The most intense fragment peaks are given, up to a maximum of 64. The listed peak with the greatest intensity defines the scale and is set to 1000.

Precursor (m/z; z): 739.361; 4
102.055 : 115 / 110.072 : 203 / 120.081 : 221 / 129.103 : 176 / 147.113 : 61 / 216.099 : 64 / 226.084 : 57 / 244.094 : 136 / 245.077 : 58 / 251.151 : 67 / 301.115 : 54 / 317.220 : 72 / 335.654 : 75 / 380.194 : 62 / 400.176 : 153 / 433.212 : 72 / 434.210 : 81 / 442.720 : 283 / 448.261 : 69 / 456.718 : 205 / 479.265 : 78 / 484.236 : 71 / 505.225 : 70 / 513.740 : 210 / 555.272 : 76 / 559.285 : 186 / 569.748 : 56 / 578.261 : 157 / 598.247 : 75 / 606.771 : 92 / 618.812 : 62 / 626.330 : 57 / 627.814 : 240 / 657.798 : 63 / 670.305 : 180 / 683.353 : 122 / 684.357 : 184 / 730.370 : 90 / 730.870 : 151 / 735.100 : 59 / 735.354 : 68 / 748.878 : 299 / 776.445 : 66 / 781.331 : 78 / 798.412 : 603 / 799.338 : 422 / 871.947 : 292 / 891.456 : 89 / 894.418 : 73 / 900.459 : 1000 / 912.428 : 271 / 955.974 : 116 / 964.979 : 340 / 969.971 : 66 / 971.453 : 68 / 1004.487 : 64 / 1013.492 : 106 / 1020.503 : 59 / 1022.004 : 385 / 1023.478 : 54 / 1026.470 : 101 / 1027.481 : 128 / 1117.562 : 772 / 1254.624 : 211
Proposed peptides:
1) SKHMADEINEGFVEIHPEDAEKMGIK - 0.99
Modifications: none; Chemical formula: C127H200N34O43S2; Theoretical neutral mass: 2953.3950 Da; Matched intensity: 88%; Backbone bonds with an ion: 18 of 25; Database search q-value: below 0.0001; Species: Methanococcus maripaludis; Neutral mass: 2953.415 Da; Order taken from the database: S1-M4, D19-K22, G24-I25
Peak annotations: 147.113 is y1 | 317.220 is y3 | 448.261 is y4 | 891.456 is y8 | 1020.503 is y9 | 1117.562 is y10 | 559.285 is y10(2+) | 1254.624 is y11 | 627.814 is y11(2+) | 684.357 is y12(2+) | 748.878 is y13(2+) | 798.412 is y14(2+) | 871.947 is y15(2+) | 900.459 is y16(2+) | 964.979 is y17(2+) | 1022.004 is y18(2+) | 484.236 is b4 | 555.272 is b5 | 670.305 is b6 | 335.654 is b6(2+) | 799.338 is b7 | 400.176 is b7(2+) | 912.428 is b8 | 456.718 is b8(2+) | 1026.470 is b9 | 513.740 is b9(2+) | 578.261 is b10(2+) | 606.771 is b11(2+) | 129.103 is y1-H2O | 618.812 is y11-H2O(2+) | 955.974 is y17-H2O(2+) | 1013.492 is y18-NH3(2+) | 781.331 is b7-H2O | 894.418 is b8-H2O | 505.225 is b9-NH3(2+) | 569.748 is b10-NH3(2+) | 1023.478 is b18-H2O(2+) | 735.100 is precursor-NH3(4+) | 216.099 is internal NE-CO | 226.084 is internal NE-H2O | 244.094 is internal NE | 245.077 is internal DE | 251.151 is internal IH | 301.115 is internal NEG | 380.194 is internal EIH | 433.212 is internal EGFV | 479.265 is internal VEIH | 102.055 is Imm-E | 110.072 is Imm-H | 120.081 is Imm-F | 735.354 is precursor-NH3(4+) isotope | 1027.481 is b9 isotope

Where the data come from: Species listed for the study: Nitratidesulfovibrio vulgaris str. Hildenborough and Methanococcus maripaludis S2. Sample conditions: material: whole cells; medium: CCMA medium, anaerobic, 37 °C; time: stationary phase. The digest was prepared with trypsin. The spectra come from Orbitrap Exploris 480, and fragmentation was by HCD.